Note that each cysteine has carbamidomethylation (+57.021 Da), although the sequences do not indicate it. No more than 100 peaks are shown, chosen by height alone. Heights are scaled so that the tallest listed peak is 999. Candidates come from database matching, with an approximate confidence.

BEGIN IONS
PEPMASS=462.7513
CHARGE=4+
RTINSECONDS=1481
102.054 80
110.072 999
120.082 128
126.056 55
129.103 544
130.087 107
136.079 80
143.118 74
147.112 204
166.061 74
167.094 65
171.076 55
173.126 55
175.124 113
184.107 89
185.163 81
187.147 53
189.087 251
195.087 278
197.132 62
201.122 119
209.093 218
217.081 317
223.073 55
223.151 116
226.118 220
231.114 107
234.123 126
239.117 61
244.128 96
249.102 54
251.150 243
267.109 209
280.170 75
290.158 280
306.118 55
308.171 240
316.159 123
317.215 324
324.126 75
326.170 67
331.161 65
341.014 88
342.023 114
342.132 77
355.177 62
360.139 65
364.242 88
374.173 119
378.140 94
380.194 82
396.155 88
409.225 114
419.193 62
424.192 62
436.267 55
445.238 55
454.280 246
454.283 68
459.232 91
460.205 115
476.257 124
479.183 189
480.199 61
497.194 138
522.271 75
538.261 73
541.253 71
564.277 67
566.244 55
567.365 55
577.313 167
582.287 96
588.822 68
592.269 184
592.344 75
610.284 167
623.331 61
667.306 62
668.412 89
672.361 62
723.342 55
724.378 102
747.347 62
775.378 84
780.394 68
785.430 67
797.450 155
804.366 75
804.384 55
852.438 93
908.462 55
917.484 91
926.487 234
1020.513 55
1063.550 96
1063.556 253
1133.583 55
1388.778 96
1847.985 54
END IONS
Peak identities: [(147.11, "y1"), (317.22, "y3"), (454.28, "y4"), (567.37, "y5"), (668.41, "y6"), (797.45, "y7"), (926.49, "y8"), (1063.56, "y9"), (588.82, "y10^2+"), (1388.78, "y12"), (244.13, "b2"), (331.16, "b3"), (460.21, "b4"), (672.36, "b6"), (785.43, "b7"), (308.17, "b8^3+"), (129.10, "y1-H2O"), (130.09, "y1-NH3"), (436.27, "y4-H2O"), (226.12, "b2-H2O"), (541.25, "b5-H2O"), (582.29, "b10-NH3^2+"), (1847.99, "precursor"), (360.14, "internal-EET"), (380.19, "internal-LHE"), (102.05, "imm(E)"), (110.07, "imm(H)")]
Candidate: DKSEVLLHEETIHGIK 99%
Modifications: none | Formula: C81H134N22O27 | Calculated mass: 1846.9789 Da | Precursor error: -1.5 ppm | Intensity explained: 39% | Cleavages seen: 12 of 15 | Organism: Oryctolagus cuniculus | Order taken from the database: D1-K2, V5-L6, G14-I15

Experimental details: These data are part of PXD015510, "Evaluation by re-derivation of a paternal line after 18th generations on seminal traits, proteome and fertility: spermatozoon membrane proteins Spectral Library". The sample originates from Oryctolagus cuniculus cuniculus. The digestion used trypsin. The mass spectrometer used for acquisition was TripleTOF 5600.